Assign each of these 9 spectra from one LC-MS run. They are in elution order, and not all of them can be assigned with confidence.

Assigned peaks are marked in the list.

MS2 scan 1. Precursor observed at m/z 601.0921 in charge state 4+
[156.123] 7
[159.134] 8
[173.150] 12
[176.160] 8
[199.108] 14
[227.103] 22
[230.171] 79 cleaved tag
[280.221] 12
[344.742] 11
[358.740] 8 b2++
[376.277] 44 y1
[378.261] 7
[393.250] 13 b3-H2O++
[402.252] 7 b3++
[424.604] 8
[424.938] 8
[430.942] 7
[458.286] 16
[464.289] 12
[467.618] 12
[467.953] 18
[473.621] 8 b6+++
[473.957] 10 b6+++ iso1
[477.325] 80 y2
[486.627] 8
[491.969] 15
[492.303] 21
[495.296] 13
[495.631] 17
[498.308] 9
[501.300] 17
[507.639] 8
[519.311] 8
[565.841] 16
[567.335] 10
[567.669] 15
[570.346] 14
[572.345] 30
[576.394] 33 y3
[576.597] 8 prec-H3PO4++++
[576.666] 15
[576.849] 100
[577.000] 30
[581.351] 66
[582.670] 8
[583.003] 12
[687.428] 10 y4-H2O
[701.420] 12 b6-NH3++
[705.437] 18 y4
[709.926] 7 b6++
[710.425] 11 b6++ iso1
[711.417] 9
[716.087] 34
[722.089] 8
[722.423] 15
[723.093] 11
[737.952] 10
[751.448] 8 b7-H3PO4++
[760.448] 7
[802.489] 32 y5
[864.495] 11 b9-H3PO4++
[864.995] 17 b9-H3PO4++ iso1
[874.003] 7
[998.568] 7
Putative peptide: [+229.1629]-K[+229.1629]ESK[+229.1629]EET[+79.9663]PEVTK[+229.1629] (prob. 85%); [+229.1629]-K[+229.1629]ES[+79.9663]K[+229.1629]EETPEVTK[+229.1629] (prob. 10%)
The doubt is over which residue is modified.
Matched intensity: 36%
Order not shown by the fragments: K1-E2, K4-E6

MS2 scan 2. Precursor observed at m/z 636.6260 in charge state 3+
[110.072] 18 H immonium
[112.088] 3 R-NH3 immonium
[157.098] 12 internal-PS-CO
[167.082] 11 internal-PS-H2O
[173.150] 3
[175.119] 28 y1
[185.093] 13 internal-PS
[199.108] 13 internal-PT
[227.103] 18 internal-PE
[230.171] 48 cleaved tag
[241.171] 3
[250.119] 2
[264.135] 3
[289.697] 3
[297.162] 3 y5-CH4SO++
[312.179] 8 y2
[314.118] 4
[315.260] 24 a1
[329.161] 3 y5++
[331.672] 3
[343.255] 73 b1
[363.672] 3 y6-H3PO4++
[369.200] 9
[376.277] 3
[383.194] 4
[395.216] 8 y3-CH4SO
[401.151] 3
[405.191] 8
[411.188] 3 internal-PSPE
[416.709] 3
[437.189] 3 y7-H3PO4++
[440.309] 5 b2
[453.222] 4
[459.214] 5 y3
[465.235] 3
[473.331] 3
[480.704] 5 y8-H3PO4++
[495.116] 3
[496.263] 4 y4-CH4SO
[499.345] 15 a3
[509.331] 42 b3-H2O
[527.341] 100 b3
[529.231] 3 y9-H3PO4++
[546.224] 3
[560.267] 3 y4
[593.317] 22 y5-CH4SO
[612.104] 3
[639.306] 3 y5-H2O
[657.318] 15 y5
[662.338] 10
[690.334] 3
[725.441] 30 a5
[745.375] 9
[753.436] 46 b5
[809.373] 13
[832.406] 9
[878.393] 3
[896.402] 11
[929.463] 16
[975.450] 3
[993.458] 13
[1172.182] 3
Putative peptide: [+229.1629]-LPSPEPSM[+15.9949]S[+79.9663]PTM[+15.9949]HR (prob. 99%)
Matched intensity: 78%
Order not shown by the fragments: P4-E5, P6-S9

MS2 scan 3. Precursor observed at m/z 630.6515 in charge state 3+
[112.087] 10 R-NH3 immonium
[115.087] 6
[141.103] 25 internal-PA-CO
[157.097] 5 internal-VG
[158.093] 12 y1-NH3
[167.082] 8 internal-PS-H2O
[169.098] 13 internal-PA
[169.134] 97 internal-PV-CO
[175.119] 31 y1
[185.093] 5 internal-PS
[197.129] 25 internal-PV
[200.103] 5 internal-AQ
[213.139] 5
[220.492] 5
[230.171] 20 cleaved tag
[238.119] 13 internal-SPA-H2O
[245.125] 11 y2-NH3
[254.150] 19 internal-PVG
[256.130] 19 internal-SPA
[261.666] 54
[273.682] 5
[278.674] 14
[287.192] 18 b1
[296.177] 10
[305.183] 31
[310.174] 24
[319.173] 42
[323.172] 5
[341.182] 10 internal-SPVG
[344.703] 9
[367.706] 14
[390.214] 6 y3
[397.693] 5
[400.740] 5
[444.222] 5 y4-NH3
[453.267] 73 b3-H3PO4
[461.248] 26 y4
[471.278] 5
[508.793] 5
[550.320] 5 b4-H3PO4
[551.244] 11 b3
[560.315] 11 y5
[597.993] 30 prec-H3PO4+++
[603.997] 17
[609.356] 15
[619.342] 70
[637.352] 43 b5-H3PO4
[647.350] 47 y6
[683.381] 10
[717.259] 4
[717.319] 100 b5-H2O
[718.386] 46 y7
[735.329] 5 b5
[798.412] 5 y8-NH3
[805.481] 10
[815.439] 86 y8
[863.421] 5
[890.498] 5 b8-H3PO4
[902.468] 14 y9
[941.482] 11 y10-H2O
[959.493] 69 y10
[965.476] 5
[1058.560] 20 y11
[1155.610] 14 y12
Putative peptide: [+229.1629]-GPS[+79.9663]PSPVGSPASVAQSR (prob. 95%)
Matched intensity: 72%
Order not shown by the fragments: P2-S3, P4-S5, Q15-S16

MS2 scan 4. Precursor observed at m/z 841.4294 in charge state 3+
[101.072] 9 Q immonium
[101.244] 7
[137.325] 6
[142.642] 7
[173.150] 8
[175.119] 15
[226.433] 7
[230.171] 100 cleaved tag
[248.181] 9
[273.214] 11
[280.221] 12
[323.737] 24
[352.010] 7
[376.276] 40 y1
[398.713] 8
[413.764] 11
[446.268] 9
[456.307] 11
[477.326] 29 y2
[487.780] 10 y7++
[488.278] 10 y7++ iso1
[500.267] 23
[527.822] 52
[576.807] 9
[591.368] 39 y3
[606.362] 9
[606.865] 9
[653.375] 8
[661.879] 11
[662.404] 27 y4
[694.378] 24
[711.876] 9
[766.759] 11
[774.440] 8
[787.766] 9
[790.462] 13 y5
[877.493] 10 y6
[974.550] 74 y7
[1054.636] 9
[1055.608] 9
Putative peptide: [+229.1629]-K[+229.1629]SM[+15.9949]S[+79.9663]LDM[+15.9949]GQPSQANTK[+229.1629] (prob. 65%); [+229.1629]-K[+229.1629]S[+79.9663]M[+15.9949]SLDM[+15.9949]GQPSQANTK[+229.1629] (prob. 25%)
The doubt is over which residue is modified.

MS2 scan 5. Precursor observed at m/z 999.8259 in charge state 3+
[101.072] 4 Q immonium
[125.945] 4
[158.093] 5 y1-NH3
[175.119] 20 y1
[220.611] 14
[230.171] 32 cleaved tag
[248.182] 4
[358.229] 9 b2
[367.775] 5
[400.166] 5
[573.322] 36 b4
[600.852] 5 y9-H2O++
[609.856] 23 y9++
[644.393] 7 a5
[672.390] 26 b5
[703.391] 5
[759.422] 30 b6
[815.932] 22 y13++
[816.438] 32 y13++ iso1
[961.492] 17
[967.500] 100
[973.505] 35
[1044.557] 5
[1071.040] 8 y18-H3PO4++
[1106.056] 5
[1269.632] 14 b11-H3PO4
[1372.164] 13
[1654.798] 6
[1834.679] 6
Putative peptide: [+229.1629]-GASQVSPSEQS[+79.9663]PEADEK[+229.1629]LSGQATR (prob. 75%); [+229.1629]-GASQVSPS[+79.9663]EQSPEADEK[+229.1629]LSGQATR (prob. 15%)
The doubt is over which residue is modified.

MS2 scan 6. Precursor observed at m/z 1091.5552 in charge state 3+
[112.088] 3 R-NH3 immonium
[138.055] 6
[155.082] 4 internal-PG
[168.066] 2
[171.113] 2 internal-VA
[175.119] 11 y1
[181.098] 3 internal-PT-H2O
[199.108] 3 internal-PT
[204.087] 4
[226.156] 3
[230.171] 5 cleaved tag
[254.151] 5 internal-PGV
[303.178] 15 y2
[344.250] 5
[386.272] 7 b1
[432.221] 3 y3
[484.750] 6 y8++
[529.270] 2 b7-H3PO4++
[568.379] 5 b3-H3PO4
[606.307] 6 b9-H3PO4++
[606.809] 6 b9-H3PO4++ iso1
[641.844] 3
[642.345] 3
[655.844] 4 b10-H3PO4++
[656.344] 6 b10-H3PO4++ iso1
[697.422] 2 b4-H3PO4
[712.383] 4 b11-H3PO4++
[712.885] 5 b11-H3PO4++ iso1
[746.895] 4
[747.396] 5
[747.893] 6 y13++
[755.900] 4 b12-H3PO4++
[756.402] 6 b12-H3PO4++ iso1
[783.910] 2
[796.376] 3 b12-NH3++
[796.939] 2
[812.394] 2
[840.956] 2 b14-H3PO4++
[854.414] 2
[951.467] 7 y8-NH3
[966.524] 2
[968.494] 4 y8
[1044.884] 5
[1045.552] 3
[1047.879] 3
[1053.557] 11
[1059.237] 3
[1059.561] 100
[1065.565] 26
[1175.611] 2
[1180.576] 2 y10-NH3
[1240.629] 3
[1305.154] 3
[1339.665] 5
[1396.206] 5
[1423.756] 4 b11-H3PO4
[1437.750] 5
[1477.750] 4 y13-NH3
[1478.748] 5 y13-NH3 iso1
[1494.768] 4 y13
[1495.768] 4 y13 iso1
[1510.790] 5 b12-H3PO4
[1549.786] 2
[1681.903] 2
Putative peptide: [+229.1629]-RLS[+79.9663]EEAC[+57.0215]PGVLSVAPTVTQPPGREEQR (prob. 99%)
Matched intensity: 43%
Order not shown by the fragments: L2-A14, P15-Q19, P20-E24

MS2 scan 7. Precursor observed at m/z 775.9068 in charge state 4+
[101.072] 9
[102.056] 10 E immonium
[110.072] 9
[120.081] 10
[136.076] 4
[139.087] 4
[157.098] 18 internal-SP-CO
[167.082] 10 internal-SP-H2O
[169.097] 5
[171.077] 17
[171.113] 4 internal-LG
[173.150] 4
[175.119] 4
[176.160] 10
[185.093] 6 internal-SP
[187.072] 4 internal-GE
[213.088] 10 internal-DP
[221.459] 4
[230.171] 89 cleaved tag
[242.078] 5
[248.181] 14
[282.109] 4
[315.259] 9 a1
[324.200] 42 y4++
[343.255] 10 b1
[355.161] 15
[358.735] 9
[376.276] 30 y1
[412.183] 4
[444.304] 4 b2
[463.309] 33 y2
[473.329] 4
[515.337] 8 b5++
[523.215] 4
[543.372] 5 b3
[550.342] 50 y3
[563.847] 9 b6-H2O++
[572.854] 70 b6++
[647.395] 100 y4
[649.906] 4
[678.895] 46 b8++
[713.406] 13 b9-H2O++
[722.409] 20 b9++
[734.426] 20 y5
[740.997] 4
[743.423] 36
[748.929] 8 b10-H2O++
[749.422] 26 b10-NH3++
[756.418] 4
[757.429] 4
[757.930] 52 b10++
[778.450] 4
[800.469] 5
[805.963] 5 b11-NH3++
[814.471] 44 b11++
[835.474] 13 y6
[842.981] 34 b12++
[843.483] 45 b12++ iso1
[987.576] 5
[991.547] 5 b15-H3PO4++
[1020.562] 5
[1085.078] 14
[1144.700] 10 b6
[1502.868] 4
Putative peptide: [+229.1629]-ITVEK[+229.1629]DPDSALGIS[+79.9663]DGETSPSSK[+229.1629] (prob. 99%)
Matched intensity: 79%
Order not shown by the fragments: E4-K5, P7-D8, I13-E17

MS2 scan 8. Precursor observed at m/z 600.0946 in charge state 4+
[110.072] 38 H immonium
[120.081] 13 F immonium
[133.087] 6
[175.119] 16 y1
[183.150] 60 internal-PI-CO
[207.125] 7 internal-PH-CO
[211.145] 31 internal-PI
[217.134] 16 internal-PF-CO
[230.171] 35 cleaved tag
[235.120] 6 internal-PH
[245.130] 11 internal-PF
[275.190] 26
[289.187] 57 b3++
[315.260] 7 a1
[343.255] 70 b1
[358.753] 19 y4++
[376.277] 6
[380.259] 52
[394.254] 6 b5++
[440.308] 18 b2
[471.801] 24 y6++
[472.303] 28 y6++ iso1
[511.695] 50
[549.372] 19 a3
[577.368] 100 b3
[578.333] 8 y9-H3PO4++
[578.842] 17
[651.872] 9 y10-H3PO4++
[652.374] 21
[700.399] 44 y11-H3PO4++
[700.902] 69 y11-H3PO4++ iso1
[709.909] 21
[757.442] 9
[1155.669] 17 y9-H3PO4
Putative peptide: [+229.1629]-LPHPILPFSGS[+79.9663]PEALK[+229.1629]R (prob. 70%); [+229.1629]-LPHPILPFS[+79.9663]GSPEALK[+229.1629]R (prob. 30%)
The doubt is over which residue is modified.

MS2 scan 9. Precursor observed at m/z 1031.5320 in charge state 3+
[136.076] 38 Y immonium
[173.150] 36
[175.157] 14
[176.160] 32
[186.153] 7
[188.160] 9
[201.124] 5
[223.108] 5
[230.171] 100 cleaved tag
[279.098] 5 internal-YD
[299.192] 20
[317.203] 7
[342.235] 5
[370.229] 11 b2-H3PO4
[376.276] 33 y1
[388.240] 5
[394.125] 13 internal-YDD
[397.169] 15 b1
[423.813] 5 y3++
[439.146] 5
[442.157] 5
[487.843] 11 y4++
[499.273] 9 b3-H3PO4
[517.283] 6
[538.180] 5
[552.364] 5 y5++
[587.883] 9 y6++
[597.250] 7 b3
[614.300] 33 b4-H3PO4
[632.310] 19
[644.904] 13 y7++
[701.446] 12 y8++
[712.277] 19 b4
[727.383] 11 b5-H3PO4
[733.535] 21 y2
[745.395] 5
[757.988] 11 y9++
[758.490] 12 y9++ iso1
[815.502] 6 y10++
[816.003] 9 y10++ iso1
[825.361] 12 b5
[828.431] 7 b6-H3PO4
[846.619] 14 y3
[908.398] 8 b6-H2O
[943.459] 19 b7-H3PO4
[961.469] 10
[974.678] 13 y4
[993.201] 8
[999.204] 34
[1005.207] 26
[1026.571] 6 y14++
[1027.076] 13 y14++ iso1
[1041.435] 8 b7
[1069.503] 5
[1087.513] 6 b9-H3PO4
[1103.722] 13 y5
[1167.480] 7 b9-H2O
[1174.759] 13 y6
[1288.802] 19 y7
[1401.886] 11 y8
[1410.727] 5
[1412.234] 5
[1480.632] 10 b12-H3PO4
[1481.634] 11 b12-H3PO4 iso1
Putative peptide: [+229.1629]-S[+79.9663]AEDLTDGSYDDILNAEQLK[+229.1629]K[+229.1629] (prob. 99%)
Matched intensity: 68%
Order not shown by the fragments: A2-E3, T6-D7, G8-D11

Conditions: The material is from Mus musculus. Experimental condition: method: TMT labelled, phosphopeptide enrichment, LC-MS/MS. The digestion used trypsin. Fragmentation | HCD.